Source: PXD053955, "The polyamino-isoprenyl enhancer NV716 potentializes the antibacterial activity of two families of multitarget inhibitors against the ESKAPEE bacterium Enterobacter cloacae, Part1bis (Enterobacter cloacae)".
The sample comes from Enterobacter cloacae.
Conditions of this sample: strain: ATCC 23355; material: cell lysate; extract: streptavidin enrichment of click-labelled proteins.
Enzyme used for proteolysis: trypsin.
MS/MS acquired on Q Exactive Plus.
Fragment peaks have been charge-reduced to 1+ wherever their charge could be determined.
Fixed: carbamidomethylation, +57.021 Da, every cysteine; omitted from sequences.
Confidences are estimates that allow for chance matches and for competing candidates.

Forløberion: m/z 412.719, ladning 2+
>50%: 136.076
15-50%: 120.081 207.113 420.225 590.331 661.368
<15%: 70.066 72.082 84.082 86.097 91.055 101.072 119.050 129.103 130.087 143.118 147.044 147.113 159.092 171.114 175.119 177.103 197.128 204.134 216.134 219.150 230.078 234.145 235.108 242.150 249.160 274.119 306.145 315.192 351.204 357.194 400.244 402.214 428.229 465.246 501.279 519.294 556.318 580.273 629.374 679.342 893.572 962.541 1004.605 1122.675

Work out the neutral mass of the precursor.
M = (m/z − 1.00728) × 2 = 823.423 Da.

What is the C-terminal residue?
Lysine, K.

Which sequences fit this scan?
- YAAVWSK [almost certain]

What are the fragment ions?
72.082: immonium V; 84.082: immonium K-NH3; 129.103: y1-H2O; 130.087: y1-NH3; 136.076: immonium Y; 143.118: int(AV-CO); 147.113: y1; 159.092: immonium W; 171.114: int(AV); 207.113: a2; 216.134: y2-H2O; 234.145: y2; 235.108: b2; 242.150: int(AAV); 274.119: int(WS); 306.145: b3; 357.194: int(AVW); 402.214: y3-H2O; 420.225: y3; 428.229: int(AAVW); 501.279: y4-H2O; 519.294: y4; 590.331: y5; 661.368: y6

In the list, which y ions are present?
y1, y2, y3, y4, y5 and y6.

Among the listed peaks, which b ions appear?
b2 and b3.

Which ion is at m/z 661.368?
The signal at m/z 661.368 corresponds to y6, namely the last 6 residues (AAVWSK), charge 1+.